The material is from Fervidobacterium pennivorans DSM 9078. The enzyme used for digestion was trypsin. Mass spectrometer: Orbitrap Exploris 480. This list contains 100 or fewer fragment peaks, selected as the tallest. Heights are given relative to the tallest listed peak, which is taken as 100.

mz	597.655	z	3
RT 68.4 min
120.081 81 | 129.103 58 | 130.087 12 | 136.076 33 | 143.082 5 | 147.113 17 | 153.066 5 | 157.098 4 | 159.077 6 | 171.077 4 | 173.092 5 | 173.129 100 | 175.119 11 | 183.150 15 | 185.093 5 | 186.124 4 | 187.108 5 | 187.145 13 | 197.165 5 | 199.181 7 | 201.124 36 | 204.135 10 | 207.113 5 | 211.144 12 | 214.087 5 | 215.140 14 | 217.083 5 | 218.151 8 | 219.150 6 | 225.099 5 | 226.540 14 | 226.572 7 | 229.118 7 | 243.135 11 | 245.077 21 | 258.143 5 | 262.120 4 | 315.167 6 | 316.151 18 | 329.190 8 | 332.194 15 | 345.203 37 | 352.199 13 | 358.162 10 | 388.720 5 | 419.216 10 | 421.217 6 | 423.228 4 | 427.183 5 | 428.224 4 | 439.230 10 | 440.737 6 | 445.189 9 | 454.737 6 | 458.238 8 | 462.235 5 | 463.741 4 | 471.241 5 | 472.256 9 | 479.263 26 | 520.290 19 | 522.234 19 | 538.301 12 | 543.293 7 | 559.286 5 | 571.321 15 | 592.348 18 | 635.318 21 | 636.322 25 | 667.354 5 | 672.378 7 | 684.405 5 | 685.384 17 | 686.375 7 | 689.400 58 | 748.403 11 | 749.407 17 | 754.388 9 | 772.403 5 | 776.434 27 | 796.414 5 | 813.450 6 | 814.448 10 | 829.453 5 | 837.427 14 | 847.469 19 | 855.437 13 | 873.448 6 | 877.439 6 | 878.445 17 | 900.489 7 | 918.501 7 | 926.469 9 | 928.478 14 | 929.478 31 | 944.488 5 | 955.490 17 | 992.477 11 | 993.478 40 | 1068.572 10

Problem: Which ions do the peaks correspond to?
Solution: y1 +K (147.113), y2 +A (218.151), y3 +N (332.194), y4 +F (479.263), y5 +L (592.348), y6 +P (689.400), y6^2 (345.203), y7 +S (776.434), y7^2 (388.720), y8 +A (847.469), y9 +A (918.501), b2 +TI (215.140), b3 +H (352.199), b4 +S (439.230), b5 +V (538.301), b7 +FS (772.403), b8 +T (873.448), b9 +A (944.488), y1-H2O (129.103), y1-NH3 (130.087), y2-NH3 (201.124), y3-NH3 (315.167), y4-NH3 (462.235), y6-NH3 (672.378), y8-H2O (829.453), y9-H2O (900.489), b4-H2O (421.217), b5-H2O (520.290), b6-H2O (667.354), b7-H2O (754.388), b8-H2O (855.437), b8-H2O^2 (428.224), b9-H2O (926.469), b9-H2O^2 (463.741), a2 (187.145), internal PLFN (472.256), internal PLFNA (543.293), immonium F (120.081)

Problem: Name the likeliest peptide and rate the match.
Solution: TIHSVFSTAASPLFNAK (near certain)
Likely interfering peptide: SLDELIEM(+15.99)AR, charge 2, m/z 596.80; its peaks: y1 (175.119), b3 (316.151), y4 (522.234), y5 (635.318), y6 (748.403), y8 (992.477)